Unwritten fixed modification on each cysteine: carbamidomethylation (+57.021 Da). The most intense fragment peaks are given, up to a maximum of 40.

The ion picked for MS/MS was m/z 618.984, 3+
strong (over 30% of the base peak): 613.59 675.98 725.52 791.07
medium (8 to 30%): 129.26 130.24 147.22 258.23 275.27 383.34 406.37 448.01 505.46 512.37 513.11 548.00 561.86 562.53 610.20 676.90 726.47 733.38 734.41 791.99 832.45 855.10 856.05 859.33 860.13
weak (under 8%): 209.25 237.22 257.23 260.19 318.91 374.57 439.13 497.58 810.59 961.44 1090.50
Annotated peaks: y1 +K = 147.22, y2 +Q = 275.27, y3 +M = 406.37, y4 +V = 505.46, y6 +DL = 733.38, y7 +V = 832.45, y8 +E = 961.44, y9 +E = 1090.50, y14++ = 859.33, b2 +HV = 237.22, b5++ +RDK = 318.91, b6++ +E = 383.34, b7++ +E = 448.01, b8++ +E = 512.37, b9++ +V = 561.86, b11++ +DL = 675.98, b12++ +V = 725.52, b13++ +M = 791.07, b14++ +Q = 855.10, y1-H2O = 129.26, y2-H2O = 257.23, y2-NH3 = 258.23, a2 = 209.25, y10++ or b10-H2O++ = 610.20, y6 isotope = 734.41
Call: HVRDKEEEVDLVMQK (0.99)
Modifications: none | Chemical formula: C78H131N23O27S | Calculated mass: 1853.9305 Da | Cleavages seen: 11 of 14 | Source protein: Serine/threonine-protein kinase MRCK alpha (Cdc42bpa, Q3UU96) | Protein positions: 599-613 | Taxon: Mus musculus | Stretches of unproven order: R3-K5, D10-L11

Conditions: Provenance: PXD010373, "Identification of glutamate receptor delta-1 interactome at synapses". organism=Mus musculus. Cleavage enzyme: trypsin. Instrument and fragmentation method: Orbitrap Fusion Lumos, HCD. Fragment masses are of low resolution, good to about 0.5 m/z.